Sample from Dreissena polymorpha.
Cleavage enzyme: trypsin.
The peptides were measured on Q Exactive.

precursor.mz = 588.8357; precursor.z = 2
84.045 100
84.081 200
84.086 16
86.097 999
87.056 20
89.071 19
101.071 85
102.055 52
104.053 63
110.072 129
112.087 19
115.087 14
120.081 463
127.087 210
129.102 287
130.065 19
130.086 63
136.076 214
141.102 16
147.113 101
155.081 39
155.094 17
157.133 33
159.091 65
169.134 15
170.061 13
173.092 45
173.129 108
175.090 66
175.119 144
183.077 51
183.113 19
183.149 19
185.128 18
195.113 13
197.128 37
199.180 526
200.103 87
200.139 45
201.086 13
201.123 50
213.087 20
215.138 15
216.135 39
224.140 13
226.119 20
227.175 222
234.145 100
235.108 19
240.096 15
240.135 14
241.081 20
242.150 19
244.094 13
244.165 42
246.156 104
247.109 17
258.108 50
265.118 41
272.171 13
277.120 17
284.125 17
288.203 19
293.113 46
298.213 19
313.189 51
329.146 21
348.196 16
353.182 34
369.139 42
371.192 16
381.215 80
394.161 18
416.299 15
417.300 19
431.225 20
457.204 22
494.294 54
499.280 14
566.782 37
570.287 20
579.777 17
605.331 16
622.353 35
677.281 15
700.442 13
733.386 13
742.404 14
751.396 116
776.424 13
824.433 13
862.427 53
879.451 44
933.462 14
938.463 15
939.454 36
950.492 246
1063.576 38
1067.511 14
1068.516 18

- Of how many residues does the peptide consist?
  10 amino acid residues.

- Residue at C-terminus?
  The residue is lysine (K).

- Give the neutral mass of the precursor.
  1175.657 Da, calculated as (m/z − 1.00728) × 2.

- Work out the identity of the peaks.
  147.113 (y1) | 234.145 (y2) | 381.215 (y3) | 494.294 (y4) | 622.353 (y5) | 751.396 (y6) | 879.451 (y7) | 950.492 (y8) | 1063.576 (y9) | 227.175 (b2) | 298.213 (b3) | 129.102 (y1-H2O) | 130.086 (y1-NH3) | 216.135 (y2-H2O) | 605.331 (y5-NH3) | 733.386 (y6-H2O) | 862.427 (y7-NH3) | 431.225 (y7-H2O++) | 933.462 (y8-NH3) | 199.180 (a2) | 157.133 (int(LA-CO)) | 185.128 (int(LA)) | 200.103 (int(AQ)) | 235.108 (int(FS)) | 240.096 (int(QE-H2O)) | 242.150 (int(QL)) | 258.108 (int(QE)) | 313.189 (int(LAQ)) | 329.146 (int(AQE)) | 353.182 (int(EQL-H2O)) | 371.192 (int(EQL)) | 457.204 (int(AQEQ)) | 84.045 (imm. E-H2O) | 84.081 (imm. K-NH3) | 86.097 (imm. L/I) | 101.071 (imm. Q) | 102.055 (imm. E) | 120.081 (imm. F)

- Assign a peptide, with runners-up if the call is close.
  LLAQEQLFSK, 0.99

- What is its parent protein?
  Protein HTATIP2 (DPMN_006540, A0A9D4RXK1), residues 79 to 88.

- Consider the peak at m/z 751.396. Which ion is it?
  Identity of m/z 751.396: y6 - the last 6 residues (EQLFSK), charge 1+.

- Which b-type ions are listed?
  b2 and b3.

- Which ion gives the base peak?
  Peak at m/z 86.097, assigned imm. L/I: the immonium ion of leucine or isoleucine.